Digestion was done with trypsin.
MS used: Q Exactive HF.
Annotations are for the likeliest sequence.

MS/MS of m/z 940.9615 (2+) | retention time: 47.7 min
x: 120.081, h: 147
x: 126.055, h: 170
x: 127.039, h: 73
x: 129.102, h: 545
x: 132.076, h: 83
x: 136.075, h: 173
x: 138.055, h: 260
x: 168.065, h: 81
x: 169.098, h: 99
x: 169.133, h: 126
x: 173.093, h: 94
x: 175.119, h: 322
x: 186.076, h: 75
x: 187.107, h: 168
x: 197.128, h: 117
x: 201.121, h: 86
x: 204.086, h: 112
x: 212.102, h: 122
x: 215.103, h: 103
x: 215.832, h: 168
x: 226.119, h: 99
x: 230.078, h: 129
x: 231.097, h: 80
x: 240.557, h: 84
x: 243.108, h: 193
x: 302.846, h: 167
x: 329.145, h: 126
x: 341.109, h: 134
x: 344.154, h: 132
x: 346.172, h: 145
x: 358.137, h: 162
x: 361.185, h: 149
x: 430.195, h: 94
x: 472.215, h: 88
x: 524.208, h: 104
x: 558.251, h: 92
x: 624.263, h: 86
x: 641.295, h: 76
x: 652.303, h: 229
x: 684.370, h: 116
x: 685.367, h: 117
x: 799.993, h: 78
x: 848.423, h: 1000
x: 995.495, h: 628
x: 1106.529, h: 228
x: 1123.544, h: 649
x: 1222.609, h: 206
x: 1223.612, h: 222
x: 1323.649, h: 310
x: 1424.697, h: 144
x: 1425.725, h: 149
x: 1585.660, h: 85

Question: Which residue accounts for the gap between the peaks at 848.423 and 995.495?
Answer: The interval measures 147.072 and matches phenylalanine (F), residue mass 147.068.

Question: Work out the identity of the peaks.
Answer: y1+ +R (175.12) | y3+ +GE (361.19) | y5+ +YQ (652.30) | y7+ +PV (848.42) | y8+ +F (995.50) | y9+ +Q (1123.54) | y10+ +V (1222.61) | y11+ +T (1323.65) | y12+ +T (1424.70) | b2+ +VD (215.10) | b3+ +N (329.15) | b5+ +QT (558.25) | y3-NH3+ (344.15) | y4-NH3+ (472.22) | y9-NH3+ (1106.53) | b6-H2O+ (641.30) | a2+ (187.11) | internal PV-CO (169.13) | internal PV (197.13) | internal TV (201.12) | internal DN (230.08) | internal NQ (243.11) | internal DNQ (358.14) | F immonium (120.08) | Y immonium (136.08) | y10+ isotope (1223.61)

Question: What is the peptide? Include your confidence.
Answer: VDNQTTVQFPVYQGER (0.99)

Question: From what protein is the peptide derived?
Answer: Endoplasmic reticulum chaperone BIP (ABL_06241, A0A117E173, Aspergillus niger), residues 437 to 452 (shared; other genes: 6).

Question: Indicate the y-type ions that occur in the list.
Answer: y1, y3, y5, y7, y8, y9, y10, y11 and y12.

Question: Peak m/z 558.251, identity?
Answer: The signal at m/z 558.251 is annotated b5+: the first 5 residues (VDNQT), charge 1+.

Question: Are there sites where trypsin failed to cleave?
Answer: Missed cleavages: none.